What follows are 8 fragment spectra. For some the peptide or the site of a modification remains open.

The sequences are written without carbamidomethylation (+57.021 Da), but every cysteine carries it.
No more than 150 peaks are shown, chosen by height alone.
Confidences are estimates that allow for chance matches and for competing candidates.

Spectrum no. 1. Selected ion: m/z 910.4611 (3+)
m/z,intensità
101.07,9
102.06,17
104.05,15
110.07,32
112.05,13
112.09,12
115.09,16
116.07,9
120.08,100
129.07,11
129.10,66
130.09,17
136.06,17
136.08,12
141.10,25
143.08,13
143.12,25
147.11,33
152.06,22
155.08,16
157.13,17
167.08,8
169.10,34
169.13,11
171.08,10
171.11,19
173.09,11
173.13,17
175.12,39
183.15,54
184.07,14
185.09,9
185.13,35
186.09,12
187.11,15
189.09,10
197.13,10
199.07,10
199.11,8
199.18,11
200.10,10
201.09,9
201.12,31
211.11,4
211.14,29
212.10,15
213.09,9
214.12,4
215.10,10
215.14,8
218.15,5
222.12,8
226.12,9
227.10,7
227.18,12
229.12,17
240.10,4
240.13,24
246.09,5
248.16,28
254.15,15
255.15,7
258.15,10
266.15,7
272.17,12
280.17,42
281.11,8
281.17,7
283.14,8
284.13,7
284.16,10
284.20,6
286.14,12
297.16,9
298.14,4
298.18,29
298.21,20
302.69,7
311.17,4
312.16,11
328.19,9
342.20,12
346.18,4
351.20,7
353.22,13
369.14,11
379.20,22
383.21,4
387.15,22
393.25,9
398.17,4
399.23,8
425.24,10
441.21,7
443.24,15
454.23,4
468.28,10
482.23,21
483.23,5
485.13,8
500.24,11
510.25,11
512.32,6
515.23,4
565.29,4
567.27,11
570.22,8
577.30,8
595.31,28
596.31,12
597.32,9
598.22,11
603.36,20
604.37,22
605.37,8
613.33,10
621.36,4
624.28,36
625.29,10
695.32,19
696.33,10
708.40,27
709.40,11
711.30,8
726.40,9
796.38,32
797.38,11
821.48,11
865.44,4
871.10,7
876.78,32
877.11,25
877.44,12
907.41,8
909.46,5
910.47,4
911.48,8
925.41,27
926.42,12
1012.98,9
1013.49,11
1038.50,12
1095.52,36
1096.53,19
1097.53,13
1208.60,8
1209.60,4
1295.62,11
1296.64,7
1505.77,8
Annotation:
Imm-E 102.06
Imm-M 104.05
y2-NH3^2 116.07
y1-H2O 129.10
y1-NH3 130.09
y1 147.11
b2-H2O 171.08
internal AGG 186.09
b2 189.09
internal SLG-H2O 240.13
internal GGM 246.09
y2 248.16
internal SLG 258.15
internal PLS-H2O 280.17
internal PLS-H2O M+1 281.17
internal LGI 284.20
internal PLS 298.18
internal LDV 328.19
internal LLD 342.20
y3 379.20
b4-H3PO4 387.15
internal LDVA 399.23
internal PLSLG 468.28
b4 485.13
b5-H3PO4 500.24
y4 510.25
y5 567.27
a5 570.22
b5 598.22
b6-H3PO4 613.33
y6 624.28
y6 M+1 625.29
y7 695.32
y7 M+1 696.33
b6 711.30
b7-H3PO4 726.40
y8 796.38
y8 M+1 797.38
y9-H2O 907.41
y9 925.41
y10 1038.50
y11 1095.52
y11 M+1 1096.53
y11 M+2 1097.53
y12 1208.60
y12 M+1 1209.60
y13 1295.62
y13 M+1 1296.64
y15 1505.77
Call: STS(ph)EILLLDVAPLSLGIETAGGMMTK isolated at M+2
Est. probability: 65%
Also possible: S(ph)TSEILLLDVAPLSLGIETAGGMMTK isolated at M+2 (prob. 20%); ST(ph)SEILLLDVAPLSLGIETAGGMMTK isolated at M+2 (prob. 10%)
The fragments leave the site open.
Measured neutral mass: 2728.361 Da (M+2 peak)

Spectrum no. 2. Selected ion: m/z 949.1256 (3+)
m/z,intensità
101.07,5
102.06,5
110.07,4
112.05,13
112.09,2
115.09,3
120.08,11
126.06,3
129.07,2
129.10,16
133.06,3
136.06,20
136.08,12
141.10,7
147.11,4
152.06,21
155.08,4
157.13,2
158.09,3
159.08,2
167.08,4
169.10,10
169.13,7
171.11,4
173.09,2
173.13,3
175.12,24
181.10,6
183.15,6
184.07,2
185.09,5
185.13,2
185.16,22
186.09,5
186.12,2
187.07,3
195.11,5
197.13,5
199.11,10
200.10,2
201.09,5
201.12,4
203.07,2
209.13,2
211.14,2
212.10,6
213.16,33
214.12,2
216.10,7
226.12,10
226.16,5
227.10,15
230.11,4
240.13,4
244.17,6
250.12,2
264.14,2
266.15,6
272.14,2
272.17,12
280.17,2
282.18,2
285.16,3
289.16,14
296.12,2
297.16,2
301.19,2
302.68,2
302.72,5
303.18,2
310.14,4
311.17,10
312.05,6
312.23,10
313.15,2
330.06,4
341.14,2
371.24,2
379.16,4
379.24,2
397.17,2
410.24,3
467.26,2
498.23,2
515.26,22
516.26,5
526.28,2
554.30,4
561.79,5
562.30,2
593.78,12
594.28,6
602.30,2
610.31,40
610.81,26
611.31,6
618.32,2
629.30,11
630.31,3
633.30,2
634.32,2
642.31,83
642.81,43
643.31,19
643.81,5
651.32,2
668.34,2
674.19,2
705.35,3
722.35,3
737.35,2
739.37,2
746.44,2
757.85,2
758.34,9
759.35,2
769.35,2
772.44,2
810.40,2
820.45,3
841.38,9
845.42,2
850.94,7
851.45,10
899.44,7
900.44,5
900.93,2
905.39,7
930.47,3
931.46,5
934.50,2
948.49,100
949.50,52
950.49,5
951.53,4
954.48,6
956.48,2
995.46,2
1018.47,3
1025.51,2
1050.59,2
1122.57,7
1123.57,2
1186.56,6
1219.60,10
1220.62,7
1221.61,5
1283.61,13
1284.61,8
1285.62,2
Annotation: none made
Call: unknown
Measured neutral mass: 2844.355 Da

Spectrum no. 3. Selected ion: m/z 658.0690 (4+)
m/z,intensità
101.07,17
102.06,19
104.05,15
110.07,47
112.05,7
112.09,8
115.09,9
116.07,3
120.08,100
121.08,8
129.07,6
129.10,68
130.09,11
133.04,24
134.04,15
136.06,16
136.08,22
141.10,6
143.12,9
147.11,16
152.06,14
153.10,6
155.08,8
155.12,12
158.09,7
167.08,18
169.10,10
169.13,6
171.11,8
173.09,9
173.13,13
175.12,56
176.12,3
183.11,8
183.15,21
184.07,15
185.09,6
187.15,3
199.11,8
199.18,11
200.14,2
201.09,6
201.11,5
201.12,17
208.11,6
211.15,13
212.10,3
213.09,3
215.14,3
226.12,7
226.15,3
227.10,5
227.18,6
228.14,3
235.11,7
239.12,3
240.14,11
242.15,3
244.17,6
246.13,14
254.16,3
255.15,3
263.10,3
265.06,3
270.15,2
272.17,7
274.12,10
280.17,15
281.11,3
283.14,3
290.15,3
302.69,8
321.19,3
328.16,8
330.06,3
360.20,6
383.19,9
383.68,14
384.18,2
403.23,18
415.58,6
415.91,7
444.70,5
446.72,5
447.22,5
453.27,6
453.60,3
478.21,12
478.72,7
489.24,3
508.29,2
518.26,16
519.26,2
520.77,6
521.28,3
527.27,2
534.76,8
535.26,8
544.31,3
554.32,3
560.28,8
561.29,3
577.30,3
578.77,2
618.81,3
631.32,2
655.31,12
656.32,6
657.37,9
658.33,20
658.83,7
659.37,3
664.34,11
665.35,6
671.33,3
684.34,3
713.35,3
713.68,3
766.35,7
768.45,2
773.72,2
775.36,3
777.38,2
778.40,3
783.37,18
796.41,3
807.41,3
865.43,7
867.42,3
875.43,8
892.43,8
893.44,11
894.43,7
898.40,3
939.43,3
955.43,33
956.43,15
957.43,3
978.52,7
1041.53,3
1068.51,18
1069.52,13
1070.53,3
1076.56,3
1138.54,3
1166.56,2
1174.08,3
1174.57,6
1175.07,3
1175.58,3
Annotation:
Imm-Q 101.07
Imm-M 104.05
Imm-H 110.07
Imm-R-NH3 112.09
Imm-C(cam) 133.04
y1-NH3 158.09
y1 175.12
y1 M+1 176.12
a2 183.15
b2 211.15
b3-H2O 280.17
y2 290.15
y5^2 328.16
y6-H2O^2 383.19
y6-NH3^2 383.68
y6-NH3^2 M+1 384.18
y3 403.23
y8^2 478.21
y4 518.26
y9^2 534.76
y9^2 M+1 535.26
b10-NH3^2 578.77
y5 655.31
y5 M+1 656.32
y11^2 671.33
y6-NH3 766.35
y6 783.37
b15^2 865.43
y7 898.40
y8 955.43
y8 M+1 956.43
y8 M+2 957.43
y9 1068.51
y9 M+1 1069.52
y9 M+2 1070.53
Call: LPSIPRPNMS(ph)ICILGDQHDIDR isolated at M+2
Est. probability: 65%
Also possible: LPS(ph)IPRPNMSICILGDQHDIDR isolated at M+2 (prob. 30%)
The fragments leave the site open.
Measured neutral mass: 2628.247 Da (M+2 peak)

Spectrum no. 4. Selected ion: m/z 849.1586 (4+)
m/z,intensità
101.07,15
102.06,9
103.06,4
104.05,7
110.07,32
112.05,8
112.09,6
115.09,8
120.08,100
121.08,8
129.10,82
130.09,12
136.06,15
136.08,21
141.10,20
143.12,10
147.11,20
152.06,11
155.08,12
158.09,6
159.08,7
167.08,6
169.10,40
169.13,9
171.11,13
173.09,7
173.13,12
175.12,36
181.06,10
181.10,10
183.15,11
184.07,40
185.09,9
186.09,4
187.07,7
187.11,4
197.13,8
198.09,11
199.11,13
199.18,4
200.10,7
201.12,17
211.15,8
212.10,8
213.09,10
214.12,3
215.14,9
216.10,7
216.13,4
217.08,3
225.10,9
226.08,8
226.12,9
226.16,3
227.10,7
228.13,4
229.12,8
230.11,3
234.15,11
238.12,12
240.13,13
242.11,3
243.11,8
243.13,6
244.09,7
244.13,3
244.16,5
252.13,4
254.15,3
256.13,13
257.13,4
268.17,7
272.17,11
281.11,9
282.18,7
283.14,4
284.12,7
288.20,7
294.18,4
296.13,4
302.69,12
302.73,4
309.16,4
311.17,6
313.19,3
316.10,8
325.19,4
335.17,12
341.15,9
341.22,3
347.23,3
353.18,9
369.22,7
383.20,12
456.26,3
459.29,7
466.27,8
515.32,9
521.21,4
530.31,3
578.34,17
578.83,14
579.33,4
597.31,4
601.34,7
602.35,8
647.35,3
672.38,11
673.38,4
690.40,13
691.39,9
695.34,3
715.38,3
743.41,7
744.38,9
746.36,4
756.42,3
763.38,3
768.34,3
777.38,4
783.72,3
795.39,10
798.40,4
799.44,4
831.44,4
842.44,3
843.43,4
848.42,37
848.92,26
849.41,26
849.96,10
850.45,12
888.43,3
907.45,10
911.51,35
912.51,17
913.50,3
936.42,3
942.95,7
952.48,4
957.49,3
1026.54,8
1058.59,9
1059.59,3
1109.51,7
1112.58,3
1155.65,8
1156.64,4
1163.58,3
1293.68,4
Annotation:
Imm-R-NH3 112.09
y1-NH3 158.09
y1 175.12
b3-H3PO4 341.15
y11^2 456.26
y6 530.31
y7 601.34
y7 M+1 602.35
y15^2 647.35
y8 672.38
y8 M+1 673.38
y9 743.41
y11 911.51
y11 M+1 912.51
y12 1026.54
y15 1293.68
Call: DRS(ph)PLSKPRDSAT(ph)PDSTKPAVDPAAAAAAAAAR isolated at M+1
Est. probability: 35%
Also possible: DRS(ph)PLS(ph)KPRDSATPDSTKPAVDPAAAAAAAAAR isolated at M+1 (prob. 15%); DRS(ph)PLSKPRDS(ph)ATPDSTKPAVDPAAAAAAAAAR isolated at M+1 (prob. 10%); DRS(ph)PLSKPRDSATPDS(ph)TKPAVDPAAAAAAAAAR isolated at M+1 (prob. 10%)
The fragments leave the site open.
Measured neutral mass: 3392.605 Da (M+1 peak)

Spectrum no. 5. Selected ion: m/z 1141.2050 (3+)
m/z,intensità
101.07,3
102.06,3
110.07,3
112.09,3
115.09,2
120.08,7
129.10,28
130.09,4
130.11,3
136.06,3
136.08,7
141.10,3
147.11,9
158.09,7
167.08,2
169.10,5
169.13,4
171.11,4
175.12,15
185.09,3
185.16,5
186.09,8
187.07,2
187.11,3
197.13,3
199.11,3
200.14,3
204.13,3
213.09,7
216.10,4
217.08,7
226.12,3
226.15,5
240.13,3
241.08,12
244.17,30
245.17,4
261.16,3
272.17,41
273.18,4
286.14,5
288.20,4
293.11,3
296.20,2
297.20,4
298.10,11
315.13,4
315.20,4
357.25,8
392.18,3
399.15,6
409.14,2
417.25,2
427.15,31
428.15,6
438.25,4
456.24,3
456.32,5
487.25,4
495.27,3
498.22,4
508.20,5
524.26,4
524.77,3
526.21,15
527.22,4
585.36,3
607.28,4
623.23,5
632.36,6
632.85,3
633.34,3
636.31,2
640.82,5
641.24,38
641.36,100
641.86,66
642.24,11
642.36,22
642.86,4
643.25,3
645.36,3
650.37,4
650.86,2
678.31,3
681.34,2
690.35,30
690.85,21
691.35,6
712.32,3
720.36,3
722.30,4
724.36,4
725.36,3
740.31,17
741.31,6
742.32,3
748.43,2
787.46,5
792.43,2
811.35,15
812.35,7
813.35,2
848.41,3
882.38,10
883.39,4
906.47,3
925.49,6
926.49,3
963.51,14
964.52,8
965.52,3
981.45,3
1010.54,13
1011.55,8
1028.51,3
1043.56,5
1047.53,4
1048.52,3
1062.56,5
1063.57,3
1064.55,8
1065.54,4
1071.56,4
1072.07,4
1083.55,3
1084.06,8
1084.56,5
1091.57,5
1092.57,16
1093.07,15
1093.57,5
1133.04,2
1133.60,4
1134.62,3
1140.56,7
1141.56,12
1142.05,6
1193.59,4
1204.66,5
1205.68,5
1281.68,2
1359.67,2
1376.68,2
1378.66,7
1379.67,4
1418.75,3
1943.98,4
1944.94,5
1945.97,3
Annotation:
Imm-E 102.06
Imm-H 110.07
Imm-R-NH3 112.09
Imm-F 120.08
Imm-Y 136.08
y1-NH3 158.09
y1 175.12
y2 288.20
y3 417.25
y9-NH3^2 524.26
y9-NH3^2 M+1 524.77
y5 645.36
y6 792.43
y7 906.47
y9 1064.55
y9 M+1 1065.54
y10 1193.59
y12 1378.66
y12 M+1 1379.67
Call: MRY(ph)VYAHFPINVN(deam)VEKNAETGNFEVEIR isolated at M+1
Est. probability: 25%
Also possible: MRY(ph)VYAHFPIN(deam)VNVEKNAETGNFEVEIR isolated at M+1 (prob. 20%); MRYVY(ph)AHFPINVNVEKNAETGNFEVEIR isolated at M+2 (prob. 5%)
Measured neutral mass: 3420.593 Da (M+1 peak)

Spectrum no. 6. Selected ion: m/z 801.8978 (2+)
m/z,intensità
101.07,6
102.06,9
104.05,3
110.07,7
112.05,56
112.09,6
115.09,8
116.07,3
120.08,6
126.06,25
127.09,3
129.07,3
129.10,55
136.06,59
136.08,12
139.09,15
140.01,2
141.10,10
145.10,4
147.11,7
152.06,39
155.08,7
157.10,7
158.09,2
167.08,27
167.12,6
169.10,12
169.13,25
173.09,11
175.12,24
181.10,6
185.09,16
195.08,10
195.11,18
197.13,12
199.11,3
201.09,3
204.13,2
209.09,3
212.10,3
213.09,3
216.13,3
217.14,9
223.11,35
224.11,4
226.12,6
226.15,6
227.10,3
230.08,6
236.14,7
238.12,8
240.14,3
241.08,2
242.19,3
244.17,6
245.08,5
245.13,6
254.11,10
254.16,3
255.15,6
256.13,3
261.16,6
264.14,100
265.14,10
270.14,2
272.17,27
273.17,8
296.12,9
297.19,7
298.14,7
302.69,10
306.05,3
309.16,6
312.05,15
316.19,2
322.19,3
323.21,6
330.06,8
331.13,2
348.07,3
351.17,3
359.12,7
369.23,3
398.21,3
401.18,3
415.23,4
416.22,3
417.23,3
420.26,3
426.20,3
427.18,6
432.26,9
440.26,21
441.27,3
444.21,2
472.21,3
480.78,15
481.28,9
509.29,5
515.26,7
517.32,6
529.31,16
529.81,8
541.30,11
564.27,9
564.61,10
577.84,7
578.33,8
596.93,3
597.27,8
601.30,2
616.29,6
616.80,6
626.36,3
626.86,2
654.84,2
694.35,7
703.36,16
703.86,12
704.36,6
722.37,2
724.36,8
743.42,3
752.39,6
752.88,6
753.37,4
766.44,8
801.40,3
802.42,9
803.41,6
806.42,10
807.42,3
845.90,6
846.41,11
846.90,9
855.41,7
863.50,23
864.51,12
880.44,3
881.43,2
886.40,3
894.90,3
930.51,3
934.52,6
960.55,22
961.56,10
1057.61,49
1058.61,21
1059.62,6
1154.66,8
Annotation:
a2 157.10
b2-H2O 167.08
b2 185.09
b3-H3PO4 254.11
y3 316.19
b4-H3PO4 351.17
y9^2 432.26
y10^2 480.78
y10^2 M+1 481.28
y11^2 529.31
y11^2 M+1 529.81
y6 541.30
y12^2 577.84
y12^2 M+1 578.33
y13^2 626.36
y13^2 M+1 626.86
y8 766.44
y9 863.50
y9 M+1 864.51
y10 960.55
y10 M+1 961.56
y11 1057.61
y11 M+1 1058.61
y11 M+2 1059.62
y12 1154.66
Call: SPS(ph)PPPPPPKPAGPTV
Est. probability: 75%
Also possible: S(ph)PSPPPPPPKPAGPTV (prob. 25%)
The fragments leave the site open.
Measured neutral mass: 1601.781 Da

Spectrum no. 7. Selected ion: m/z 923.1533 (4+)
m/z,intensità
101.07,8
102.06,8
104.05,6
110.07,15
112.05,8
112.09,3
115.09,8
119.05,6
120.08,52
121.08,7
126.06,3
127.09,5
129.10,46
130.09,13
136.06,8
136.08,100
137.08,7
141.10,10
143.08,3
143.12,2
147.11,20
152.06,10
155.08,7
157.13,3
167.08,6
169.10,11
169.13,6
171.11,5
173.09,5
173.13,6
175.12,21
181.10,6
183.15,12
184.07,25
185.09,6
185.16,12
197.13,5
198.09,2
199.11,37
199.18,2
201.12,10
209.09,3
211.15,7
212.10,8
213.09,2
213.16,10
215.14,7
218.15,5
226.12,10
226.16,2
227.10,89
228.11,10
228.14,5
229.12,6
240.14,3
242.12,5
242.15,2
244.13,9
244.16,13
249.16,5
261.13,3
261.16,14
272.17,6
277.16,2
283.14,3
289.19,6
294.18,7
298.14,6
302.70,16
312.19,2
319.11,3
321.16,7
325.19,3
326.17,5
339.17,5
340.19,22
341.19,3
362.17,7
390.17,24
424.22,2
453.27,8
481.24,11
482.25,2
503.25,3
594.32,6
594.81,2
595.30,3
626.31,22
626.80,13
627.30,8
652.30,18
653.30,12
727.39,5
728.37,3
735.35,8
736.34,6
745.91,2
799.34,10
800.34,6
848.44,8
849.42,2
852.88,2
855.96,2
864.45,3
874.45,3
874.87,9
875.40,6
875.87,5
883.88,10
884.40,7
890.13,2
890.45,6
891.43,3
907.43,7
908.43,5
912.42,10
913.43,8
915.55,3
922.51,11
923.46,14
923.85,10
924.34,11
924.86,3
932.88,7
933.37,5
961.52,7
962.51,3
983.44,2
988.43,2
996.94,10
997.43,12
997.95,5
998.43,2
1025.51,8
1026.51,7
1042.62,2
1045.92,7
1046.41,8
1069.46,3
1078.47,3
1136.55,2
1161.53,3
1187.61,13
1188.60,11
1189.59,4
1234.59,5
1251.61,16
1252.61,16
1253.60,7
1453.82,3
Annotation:
Imm-E 102.06
Imm-M 104.05
Imm-R-NH3 112.09
Imm-F 120.08
Imm-F M+1 121.08
y1-H2O 129.10
y1-NH3 130.09
Imm-Y 136.08
Imm-Y M+1 137.08
y1 147.11
a2 201.12
b2 229.12
y2-NH3 244.13
y2 261.16
y5^2 298.14
internal M(ox)GN 319.11
internal PEL 340.19
internal PEY 390.17
y3 424.22
internal PELL 453.27
y4 481.24
y4 M+1 482.25
internal PEYL 503.25
y11^2 626.31
y11^2 M+1 626.80
y11^2 M+2 627.30
y6 652.30
y6 M+1 653.30
y7 799.34
y7 M+1 800.34
b15-H3PO4^2 883.88
y8 912.42
b15^2 932.88
y9-CH4SO 961.52
b17-H3PO4^2 996.94
y9 1025.51
y9 M+1 1026.51
b17^2 1045.92
b17^2 M+1 1046.41
b18-H3PO4^2 1078.47
y10-H2O 1136.55
y11-CH4SO 1187.61
y11-NH3 1234.59
y11 1251.61
y11 M+1 1252.61
y11 M+2 1253.60
Call: LDMKDEDRTNTFCGT(ph)PEYLAPELLM(ox)GNGYNK isolated at M+1
Est. probability: 45%
Also possible: LDMKDEDRTNT(ph)FCGTPEYLAPELLM(ox)GNGYNK isolated at M+1 (prob. 35%); LDMKDEDRT(ph)NTFCGTPEYLAPELLM(ox)GNGYNK isolated at M+1 (prob. 10%)
The fragments leave the site open.
Measured neutral mass: 3688.584 Da (M+1 peak)

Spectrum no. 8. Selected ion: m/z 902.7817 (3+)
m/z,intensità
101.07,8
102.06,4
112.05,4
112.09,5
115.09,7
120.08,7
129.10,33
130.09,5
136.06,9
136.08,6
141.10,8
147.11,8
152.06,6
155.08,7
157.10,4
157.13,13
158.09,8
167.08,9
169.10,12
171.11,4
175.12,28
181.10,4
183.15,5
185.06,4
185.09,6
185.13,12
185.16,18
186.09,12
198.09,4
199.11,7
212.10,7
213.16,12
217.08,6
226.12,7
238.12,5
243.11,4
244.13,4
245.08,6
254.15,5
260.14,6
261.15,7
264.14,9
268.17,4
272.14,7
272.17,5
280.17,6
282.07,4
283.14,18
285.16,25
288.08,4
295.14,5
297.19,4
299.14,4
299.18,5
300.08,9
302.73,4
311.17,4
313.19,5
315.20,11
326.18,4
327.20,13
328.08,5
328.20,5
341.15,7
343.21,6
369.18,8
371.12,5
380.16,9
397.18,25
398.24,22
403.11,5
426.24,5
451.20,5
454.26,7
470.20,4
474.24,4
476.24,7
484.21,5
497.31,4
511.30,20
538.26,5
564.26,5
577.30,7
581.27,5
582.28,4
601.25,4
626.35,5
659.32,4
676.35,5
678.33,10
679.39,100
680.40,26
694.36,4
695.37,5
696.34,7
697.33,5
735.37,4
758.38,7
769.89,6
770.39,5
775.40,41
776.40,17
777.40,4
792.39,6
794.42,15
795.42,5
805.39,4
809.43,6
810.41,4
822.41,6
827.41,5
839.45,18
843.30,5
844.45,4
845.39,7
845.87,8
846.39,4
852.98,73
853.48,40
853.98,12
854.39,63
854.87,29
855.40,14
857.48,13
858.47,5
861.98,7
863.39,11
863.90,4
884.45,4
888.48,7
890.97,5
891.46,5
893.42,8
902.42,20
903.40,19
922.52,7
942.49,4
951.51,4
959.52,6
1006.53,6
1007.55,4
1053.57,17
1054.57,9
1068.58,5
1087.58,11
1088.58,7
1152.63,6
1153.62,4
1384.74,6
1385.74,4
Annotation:
Imm-Q 101.07
y1-H2O 129.10
y1-NH3 130.09
y1 147.11
b2-NH3 185.06
y2-NH3 244.13
y2 261.15
y4 476.24
y5 577.30
b6-H3PO4 601.25
y7-NH3 758.38
y7 775.40
y7 M+1 776.40
y7 M+2 777.40
b8-H3PO4 827.41
y8 888.48
y18^2 890.97
y18^2 M+1 891.46
y9-NH3 942.49
y9 959.52
y11 1087.58
y11 M+1 1088.58
y14 1384.74
y14 M+1 1385.74
Call: NSSQTT(ph)LIPGQNPSLGAALPTTTNNK isolated at M+1
Est. probability: 25%
Also possible: NS(ph)SQTTLIPGQNPSLGAALPTTTNNK isolated at M+1 (prob. 25%); NSSQT(ph)TLIPGQNPSLGAALPTTTNNK isolated at M+1 (prob. 20%); NSS(ph)QTTLIPGQNPSLGAALPTTTNNK isolated at M+1 (prob. 20%)
The fragments leave the site open.
Measured neutral mass: 2705.323 Da (M+1 peak)

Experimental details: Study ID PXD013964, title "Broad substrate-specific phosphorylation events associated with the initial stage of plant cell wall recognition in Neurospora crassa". Organism: Neurospora crassa. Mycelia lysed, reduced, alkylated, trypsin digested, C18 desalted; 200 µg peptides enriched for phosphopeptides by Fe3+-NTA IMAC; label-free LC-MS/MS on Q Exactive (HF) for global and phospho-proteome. Proteins were digested with trypsin.